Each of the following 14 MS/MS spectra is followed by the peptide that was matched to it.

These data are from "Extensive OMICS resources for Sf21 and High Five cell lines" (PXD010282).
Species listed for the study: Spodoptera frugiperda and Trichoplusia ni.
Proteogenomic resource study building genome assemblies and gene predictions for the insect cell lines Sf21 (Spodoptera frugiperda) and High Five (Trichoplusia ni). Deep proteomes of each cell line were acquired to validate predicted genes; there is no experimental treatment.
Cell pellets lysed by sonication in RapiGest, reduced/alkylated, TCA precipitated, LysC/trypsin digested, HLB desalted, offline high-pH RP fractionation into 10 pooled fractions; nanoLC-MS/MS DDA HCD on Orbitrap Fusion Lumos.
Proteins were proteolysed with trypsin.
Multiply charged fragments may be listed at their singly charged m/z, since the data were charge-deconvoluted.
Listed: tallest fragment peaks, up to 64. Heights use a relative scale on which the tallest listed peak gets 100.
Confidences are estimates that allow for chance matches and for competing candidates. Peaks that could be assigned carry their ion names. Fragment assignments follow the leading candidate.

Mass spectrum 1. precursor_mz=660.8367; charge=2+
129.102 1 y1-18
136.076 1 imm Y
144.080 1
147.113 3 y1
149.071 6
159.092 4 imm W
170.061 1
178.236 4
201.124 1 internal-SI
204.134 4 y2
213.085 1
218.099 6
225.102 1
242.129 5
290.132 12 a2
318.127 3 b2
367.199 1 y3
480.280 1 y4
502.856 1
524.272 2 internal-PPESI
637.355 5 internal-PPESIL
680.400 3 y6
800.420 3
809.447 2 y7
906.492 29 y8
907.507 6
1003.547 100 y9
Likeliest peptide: WMPPESILYGK, 99%
Order taken from the database: W1-M2, S6-I7

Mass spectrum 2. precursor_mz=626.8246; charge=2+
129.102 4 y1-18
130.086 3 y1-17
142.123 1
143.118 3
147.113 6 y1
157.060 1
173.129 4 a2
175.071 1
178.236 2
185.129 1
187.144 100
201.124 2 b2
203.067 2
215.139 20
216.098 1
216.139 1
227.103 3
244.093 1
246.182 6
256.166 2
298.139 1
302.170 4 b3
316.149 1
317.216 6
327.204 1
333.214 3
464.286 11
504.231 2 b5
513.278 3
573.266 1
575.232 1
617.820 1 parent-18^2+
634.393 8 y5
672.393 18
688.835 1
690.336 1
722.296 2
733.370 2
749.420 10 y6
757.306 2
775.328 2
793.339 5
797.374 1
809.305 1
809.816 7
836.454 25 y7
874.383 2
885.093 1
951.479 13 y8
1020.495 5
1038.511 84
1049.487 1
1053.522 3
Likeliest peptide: SLTDSDFLNLK, 99%
Order taken from the database: S1-L2, F7-L10

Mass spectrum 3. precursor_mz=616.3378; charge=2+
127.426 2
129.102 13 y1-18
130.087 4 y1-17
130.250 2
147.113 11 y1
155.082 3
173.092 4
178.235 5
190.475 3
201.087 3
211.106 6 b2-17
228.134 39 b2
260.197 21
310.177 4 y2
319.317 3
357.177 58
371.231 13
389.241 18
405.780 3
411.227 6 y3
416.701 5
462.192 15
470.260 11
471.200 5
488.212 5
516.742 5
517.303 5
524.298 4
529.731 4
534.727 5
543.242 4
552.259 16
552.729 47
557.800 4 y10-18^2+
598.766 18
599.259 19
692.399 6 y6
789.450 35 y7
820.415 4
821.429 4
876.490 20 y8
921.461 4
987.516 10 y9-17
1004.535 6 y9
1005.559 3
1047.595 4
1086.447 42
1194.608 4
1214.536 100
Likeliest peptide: VQQSPPALTYK, 99%
Order taken from the database: V1-Q2, P6-L8

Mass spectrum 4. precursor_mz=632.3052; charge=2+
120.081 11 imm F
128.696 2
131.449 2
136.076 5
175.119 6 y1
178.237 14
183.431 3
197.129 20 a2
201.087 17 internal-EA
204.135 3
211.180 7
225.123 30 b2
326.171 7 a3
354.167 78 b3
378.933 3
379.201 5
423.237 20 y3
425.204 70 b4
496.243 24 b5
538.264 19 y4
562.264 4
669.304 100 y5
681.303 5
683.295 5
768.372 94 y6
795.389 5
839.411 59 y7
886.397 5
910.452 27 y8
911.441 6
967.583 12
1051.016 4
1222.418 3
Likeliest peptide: [-17.0265]-QLEAAVMDFTR, 99%
Order taken from the database: Q1-L2, F9-T10

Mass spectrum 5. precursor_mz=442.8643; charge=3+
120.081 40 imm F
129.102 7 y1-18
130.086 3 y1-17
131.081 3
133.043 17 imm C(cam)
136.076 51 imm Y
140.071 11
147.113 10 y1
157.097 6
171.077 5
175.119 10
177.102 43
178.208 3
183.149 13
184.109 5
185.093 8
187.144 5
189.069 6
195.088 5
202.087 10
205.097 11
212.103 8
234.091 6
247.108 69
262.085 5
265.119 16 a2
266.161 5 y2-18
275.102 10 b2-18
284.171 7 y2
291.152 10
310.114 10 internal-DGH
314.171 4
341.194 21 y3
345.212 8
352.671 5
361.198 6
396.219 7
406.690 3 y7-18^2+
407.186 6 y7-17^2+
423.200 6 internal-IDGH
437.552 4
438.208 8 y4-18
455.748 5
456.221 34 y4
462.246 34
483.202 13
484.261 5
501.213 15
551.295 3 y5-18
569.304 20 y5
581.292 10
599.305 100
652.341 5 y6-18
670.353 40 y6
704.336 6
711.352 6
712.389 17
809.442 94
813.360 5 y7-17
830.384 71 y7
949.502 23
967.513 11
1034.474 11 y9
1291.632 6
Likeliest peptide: EYGFC[+57.0215]TIDGHK, 99%
Order taken from the database: E1-Y2, G3-F4

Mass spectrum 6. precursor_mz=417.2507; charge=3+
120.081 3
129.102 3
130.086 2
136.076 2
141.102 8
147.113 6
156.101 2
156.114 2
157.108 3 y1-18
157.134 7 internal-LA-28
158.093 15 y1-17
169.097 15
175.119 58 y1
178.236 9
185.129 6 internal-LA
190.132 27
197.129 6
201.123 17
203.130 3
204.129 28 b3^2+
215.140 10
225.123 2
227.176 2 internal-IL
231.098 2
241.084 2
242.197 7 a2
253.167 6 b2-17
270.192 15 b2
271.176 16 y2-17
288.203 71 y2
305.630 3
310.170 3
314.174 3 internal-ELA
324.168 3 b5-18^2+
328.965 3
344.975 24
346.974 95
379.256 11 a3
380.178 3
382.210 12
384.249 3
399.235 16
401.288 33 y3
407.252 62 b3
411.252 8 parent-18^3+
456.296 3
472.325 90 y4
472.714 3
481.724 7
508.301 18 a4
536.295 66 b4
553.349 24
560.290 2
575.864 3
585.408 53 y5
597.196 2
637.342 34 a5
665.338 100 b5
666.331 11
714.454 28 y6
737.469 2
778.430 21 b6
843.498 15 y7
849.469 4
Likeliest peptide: RLHEELAILR, 99%
Order taken from the database: R1-L2

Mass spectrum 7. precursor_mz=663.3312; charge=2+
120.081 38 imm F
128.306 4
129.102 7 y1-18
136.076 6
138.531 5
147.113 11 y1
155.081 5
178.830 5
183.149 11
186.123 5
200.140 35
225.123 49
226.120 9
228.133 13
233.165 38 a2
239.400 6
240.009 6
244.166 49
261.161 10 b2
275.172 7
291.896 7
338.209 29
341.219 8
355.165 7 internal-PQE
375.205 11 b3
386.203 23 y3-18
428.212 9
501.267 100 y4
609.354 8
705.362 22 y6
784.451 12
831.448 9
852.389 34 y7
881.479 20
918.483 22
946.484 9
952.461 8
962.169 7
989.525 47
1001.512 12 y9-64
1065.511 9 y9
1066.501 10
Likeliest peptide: IFNVM[+15.9949]GFPQEK, 99%
Order taken from the database: I1-F2, G6-F7, P8-E10

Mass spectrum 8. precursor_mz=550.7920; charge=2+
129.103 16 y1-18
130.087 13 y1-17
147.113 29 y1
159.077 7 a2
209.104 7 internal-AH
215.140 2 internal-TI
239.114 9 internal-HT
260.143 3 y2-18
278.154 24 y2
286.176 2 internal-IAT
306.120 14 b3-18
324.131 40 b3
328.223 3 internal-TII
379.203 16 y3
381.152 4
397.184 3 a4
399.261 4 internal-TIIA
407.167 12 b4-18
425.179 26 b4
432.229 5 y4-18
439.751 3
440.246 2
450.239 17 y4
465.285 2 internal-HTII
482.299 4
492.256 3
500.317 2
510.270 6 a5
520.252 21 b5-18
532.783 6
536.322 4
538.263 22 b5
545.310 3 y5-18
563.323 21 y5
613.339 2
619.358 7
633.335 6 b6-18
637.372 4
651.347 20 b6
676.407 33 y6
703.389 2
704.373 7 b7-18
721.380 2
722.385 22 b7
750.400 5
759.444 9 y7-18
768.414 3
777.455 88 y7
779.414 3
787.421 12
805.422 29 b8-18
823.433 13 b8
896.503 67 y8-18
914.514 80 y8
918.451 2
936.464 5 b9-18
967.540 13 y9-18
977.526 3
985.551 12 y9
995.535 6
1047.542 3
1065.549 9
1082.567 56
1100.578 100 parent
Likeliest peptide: DAHTIIATMK, 99%
Order taken from the database: none

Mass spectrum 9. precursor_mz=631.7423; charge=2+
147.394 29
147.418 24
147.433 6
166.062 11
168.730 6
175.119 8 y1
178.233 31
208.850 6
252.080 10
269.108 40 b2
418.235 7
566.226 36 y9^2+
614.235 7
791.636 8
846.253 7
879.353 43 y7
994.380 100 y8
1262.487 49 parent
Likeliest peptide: MHDGMEEEER, 90%
Order taken from the database: G4-E9

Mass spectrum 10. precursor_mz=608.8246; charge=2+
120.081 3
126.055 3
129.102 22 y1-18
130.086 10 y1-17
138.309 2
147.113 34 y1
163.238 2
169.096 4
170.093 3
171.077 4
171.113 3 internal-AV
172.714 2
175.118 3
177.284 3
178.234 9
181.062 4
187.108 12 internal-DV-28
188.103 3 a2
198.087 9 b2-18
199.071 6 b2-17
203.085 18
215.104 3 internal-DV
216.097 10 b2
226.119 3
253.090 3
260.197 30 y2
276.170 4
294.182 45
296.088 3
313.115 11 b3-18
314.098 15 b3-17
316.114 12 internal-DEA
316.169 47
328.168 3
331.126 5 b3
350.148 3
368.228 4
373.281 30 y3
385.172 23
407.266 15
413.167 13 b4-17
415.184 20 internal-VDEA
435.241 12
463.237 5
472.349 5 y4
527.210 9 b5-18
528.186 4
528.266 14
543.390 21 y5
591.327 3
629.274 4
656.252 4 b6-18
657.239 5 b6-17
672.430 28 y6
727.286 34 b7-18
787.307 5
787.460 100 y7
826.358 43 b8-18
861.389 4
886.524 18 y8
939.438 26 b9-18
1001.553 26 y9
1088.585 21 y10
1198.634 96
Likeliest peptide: QSDVDEAVLLK, 99%
Order taken from the database: none

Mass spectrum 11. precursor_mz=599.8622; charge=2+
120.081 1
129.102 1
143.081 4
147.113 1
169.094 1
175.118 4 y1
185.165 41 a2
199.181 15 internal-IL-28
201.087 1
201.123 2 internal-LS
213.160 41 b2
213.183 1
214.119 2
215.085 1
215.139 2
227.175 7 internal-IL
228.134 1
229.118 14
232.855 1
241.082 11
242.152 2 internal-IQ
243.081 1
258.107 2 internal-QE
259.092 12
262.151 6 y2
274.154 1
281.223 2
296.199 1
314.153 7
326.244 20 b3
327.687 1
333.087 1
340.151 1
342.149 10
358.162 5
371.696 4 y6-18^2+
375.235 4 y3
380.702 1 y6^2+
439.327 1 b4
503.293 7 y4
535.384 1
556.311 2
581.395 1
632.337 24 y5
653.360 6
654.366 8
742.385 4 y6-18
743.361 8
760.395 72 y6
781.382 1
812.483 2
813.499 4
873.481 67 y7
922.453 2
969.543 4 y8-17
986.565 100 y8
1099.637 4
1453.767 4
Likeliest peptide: VILIQEQLSR, 99%
Order taken from the database: V1-I2

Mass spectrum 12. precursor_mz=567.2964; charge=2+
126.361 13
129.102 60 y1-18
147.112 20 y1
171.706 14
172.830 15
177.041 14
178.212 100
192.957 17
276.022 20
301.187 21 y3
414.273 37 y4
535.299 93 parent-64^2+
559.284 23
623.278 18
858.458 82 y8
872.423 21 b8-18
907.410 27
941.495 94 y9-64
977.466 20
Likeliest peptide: KM[+15.9949]TVEDLGPK, 90%
Order taken from the database: K1-M2, T3-D6, G8-P9

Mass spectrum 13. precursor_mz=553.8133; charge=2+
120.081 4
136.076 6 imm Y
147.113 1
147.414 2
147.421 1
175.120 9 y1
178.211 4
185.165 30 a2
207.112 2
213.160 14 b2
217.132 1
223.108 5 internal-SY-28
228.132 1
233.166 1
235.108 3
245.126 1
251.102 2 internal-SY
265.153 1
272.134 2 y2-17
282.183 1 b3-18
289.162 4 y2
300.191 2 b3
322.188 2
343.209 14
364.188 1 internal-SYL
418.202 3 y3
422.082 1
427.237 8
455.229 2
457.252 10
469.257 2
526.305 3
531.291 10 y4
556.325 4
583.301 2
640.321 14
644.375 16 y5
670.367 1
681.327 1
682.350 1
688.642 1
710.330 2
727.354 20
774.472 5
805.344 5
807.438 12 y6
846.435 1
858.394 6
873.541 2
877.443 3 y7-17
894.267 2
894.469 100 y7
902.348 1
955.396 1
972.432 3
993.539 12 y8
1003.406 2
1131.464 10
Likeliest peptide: IVSYLLENR, 99%
Order taken from the database: none

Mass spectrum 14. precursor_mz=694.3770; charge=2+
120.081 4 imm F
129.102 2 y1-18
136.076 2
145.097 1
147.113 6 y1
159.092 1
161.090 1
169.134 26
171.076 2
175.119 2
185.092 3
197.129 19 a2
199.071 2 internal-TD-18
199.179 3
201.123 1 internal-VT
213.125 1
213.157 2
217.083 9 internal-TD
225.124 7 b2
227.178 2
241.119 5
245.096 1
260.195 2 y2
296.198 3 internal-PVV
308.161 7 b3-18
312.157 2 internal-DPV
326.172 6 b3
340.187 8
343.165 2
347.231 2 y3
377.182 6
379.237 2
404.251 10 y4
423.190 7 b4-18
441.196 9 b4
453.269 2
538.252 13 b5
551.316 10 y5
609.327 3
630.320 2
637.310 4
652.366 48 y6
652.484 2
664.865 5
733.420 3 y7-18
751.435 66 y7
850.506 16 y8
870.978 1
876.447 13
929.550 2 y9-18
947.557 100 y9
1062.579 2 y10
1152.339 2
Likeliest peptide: [-17.0265]-QLTDPVVTFGSLK, 99%
Order taken from the database: Q1-L2